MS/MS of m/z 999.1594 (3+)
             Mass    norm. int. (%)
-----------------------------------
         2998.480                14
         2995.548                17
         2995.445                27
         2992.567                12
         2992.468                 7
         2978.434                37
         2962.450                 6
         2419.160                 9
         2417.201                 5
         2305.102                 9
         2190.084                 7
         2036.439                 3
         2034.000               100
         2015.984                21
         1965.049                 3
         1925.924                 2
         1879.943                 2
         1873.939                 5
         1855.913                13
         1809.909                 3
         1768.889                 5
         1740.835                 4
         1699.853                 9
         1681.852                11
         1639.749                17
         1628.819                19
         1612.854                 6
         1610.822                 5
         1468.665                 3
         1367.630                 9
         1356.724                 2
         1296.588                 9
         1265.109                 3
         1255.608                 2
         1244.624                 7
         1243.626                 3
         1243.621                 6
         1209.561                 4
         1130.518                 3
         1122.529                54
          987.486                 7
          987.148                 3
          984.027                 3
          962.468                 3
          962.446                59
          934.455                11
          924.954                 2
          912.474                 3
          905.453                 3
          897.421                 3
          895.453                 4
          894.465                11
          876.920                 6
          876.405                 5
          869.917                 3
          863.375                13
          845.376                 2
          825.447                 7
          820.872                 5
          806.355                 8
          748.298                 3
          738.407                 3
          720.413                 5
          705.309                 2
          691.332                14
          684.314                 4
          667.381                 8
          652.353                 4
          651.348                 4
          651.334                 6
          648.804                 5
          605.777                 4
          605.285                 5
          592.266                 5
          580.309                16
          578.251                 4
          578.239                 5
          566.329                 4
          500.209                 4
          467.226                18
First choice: VDSFELDGVPALLGNTASSPQDMAIYER
ID confidence: 99%
PTMs: none | Chemical formula: C130H203N33O46S | Calculated mass: 2994.4281 Da | Precursor mass error: +9.4 ppm | Bonds covered: 17 of 27 | Precursor neutral mass: 2994.456 Da | Order taken from the database: V1-E5, P10-A11, G14-N15, P20-Q21, D22-M23, Y26-R28
Ions assigned:
467.226 y3
566.329 PALLGN internal
578.251 b5
580.309 y4
605.285 y10^2
648.804 y11^2
651.348 y5
684.314 y12^2
691.332 b6
806.355 b7
845.376 b8-H2O
863.375 b8
876.920 y16^2
897.421 y7
924.954 y17-NH3^2
934.455 a9
962.446 b9
1122.529 y9
1130.518 b11
1209.561 y10
1243.621 b12
1244.624 b12 isotope
1265.109 y24-H2O^2
1296.588 y11
1356.724 b13
1367.630 y12
1468.665 y13
1610.822 b16-H2O
1628.819 b16
1639.749 y15
1681.852 b17-H2O
1699.853 b17
1768.889 b18-H2O
1855.913 b19-H2O
1873.939 b19
2015.984 y19-H2O
2034.000 y19
2190.084 y21
2305.102 y22
2995.445 parent

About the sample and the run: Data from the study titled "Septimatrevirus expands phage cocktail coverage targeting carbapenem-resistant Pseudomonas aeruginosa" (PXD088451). Proteins were cut into peptides with trypsin. Measurements were performed with timsTOF HT as the instrument.